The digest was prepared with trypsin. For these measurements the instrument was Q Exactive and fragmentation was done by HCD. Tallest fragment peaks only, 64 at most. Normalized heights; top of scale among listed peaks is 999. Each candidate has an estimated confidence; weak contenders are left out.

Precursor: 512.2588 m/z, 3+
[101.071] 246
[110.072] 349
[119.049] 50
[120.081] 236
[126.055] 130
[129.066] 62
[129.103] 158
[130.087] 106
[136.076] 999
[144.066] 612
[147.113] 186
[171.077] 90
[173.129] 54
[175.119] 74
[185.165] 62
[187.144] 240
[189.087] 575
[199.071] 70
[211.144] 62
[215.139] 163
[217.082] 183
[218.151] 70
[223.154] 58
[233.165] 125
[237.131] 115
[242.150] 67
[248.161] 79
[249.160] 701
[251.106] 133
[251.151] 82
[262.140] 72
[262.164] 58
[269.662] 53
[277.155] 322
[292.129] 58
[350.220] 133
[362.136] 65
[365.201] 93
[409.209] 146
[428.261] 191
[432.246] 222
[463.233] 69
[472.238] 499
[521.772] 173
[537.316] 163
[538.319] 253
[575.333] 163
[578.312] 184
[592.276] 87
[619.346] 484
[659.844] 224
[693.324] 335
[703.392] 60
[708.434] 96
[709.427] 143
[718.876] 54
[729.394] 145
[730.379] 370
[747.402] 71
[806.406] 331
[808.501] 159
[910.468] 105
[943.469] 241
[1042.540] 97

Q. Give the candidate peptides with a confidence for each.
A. DTYLVHLTC[+57.0215]PSTK
Conf.: confident

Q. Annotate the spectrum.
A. 110.072 is immonium H | 129.103 is y1-H2O | 130.087 is y1-NH3 | 136.076 is immonium Y | 147.113 is y1 | 187.144 is internal-LT-CO | 189.087 is a2 | 199.071 is b2-H2O | 215.139 is internal-LT | 217.082 is b2 | 223.154 is internal-HL-CO | 248.161 is y2 | 249.160 is internal-YL-CO | 251.151 is internal-HL | 277.155 is internal-YL | 350.220 is internal-LVH | 362.136 is b3-H2O | 432.246 is y4 | 463.233 is y8-H2O++ | 472.238 is y8++ | 521.772 is y9++ | 578.312 is y10++ | 592.276 is y5 | 659.844 is y11++ | 693.324 is y6 | 806.406 is y7 | 943.469 is y8 | 1042.540 is y9

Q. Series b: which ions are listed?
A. b2.

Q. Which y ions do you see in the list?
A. y1, y2, y4, y5, y6, y7, y8, y9, y10 and y11.